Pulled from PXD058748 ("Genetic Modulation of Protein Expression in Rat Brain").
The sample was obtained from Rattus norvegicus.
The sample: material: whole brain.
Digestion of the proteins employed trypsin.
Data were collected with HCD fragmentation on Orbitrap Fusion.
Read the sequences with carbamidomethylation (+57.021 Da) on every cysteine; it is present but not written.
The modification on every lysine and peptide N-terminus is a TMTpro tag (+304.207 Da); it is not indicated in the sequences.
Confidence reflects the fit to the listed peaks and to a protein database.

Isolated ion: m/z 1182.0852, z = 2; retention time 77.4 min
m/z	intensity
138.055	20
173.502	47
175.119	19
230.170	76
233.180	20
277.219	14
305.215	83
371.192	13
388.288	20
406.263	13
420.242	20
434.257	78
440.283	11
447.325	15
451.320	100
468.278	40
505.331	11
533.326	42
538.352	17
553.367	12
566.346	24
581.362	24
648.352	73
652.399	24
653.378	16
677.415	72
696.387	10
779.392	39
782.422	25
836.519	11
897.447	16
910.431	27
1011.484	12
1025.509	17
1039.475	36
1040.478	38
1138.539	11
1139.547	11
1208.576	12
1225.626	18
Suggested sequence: EVDMMEVSLQDESDK, probability 99%
Chemical formula: C86[13C]14H165N19[15N]4O37S2 | Monoisotopic mass: 2362.1529 Da | Matched intensity: 58% | Bonds covered: 13 of 14 | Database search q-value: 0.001 | Protein match: Ankyrin 3 (Ank3, A0ABK0M8U1) | Location: 3218-3232 | Species: Rattus norvegicus
Ions assigned: 451.320 = y1; 566.346 = y2; 653.378 = y3; 782.422 = y4; 897.447 = y5; 1025.509 = y6; 1225.626 = y8; 434.257 = b1; 533.326 = b2; 648.352 = b3; 779.392 = b4; 910.431 = b5; 1039.475 = b6; 1138.539 = b7; 406.263 = a1; 505.331 = a2; 1011.484 = a6; 305.215 = tag ion; 1040.478 = b6 iso1; 1139.547 = b7 iso1